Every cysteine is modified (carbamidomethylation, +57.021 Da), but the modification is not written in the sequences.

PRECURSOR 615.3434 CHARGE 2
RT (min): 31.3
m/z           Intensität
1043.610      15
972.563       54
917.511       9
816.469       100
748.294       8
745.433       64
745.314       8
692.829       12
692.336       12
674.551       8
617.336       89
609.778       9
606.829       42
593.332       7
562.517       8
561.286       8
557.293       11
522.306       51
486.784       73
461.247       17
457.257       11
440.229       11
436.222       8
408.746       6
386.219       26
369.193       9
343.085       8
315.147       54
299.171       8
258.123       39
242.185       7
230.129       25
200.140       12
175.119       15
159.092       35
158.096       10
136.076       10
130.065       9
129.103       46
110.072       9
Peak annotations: 175.119 y1, 461.247 y4, 617.336 y6, 745.433 y7, 816.469 y8, 408.746 y8 2+, 972.563 y10, 486.784 y10 2+, 1043.610 y11, 522.306 y11 2+, 258.123 b2, 315.147 b3, 386.219 y3-H2O, 230.129 a2, 606.829 p-NH3 2+, 200.140 internal AK, 299.171 internal AGVA, 159.092 imm(W)
Peptide call: WAGVAKGVGTQR
Confidence: 0.99
Modified residues: none
Calculated mass: 1228.6677 Da
Explained intensity: 75%
Bonds covered: 8 of 11
Protein: Protein DDI1 homolog 1 (DDI1, Q8WTU0)
Protein positions: 286-297
Observed mass: 1228.672 Da
Residues the ladder does not order: G7-V8, G9-Q11

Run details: The biological material was derived from Homo sapiens. The peptides result from digestion with trypsin. Tandem mass spectra were obtained by HCD.